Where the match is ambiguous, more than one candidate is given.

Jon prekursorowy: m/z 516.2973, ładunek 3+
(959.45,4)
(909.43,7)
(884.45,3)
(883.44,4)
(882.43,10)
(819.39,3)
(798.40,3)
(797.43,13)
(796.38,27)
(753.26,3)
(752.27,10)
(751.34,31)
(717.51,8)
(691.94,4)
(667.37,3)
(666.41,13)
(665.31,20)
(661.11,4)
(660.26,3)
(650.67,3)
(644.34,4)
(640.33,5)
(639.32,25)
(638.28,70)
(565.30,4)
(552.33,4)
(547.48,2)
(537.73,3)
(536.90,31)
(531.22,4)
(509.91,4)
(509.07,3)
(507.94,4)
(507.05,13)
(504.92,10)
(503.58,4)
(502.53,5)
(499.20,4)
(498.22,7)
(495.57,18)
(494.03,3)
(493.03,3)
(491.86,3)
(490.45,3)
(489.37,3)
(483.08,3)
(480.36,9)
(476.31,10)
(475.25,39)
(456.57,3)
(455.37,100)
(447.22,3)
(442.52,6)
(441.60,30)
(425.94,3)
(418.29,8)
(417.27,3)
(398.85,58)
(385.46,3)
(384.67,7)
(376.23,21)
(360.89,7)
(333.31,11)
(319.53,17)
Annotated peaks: b8^2 at 455.37, y6 at 638.28, b7^2 at 398.85, y5 at 475.25, b9^2 at 536.90, y7 at 751.34, y8^2 at 441.60, b7 at 796.38, y6 iso1 at 639.32, y7^2 at 376.23, b6 at 665.31, y6^2 at 319.53, b7 iso1 at 797.43, b6^2 at 333.31, y7 iso1 at 752.27, y5 iso1 at 476.31, y8 at 882.43, y4 at 418.29, y13^2 at 717.51, b8 at 909.43, y9^2 at 498.22, y8 iso1 at 883.44, b10^2 at 565.30, b5 at 552.33, b12^2 at 644.34
Best hit: INRPAIMIYGGTIK (99%)
Modified residues: none | Formula: C70H119N19O18S | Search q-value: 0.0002 | From protein: dihydroxy-acid dehydratase (KP509_23G020100, A0A8T2RYC4) | Residues: 184-197 | Order taken from the database: N2-A5, G11-T12, I13-K14

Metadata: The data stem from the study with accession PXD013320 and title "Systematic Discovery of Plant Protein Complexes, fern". Source species: Ceratopteris richardii. Sample conditions: run type: fraction series; material: frond extract; extract: native extract, size exclusion chromatography. Protease used: trypsin. The spectra were recorded on Orbitrap Fusion. MS2 resolution: low (0.5 m/z tolerance).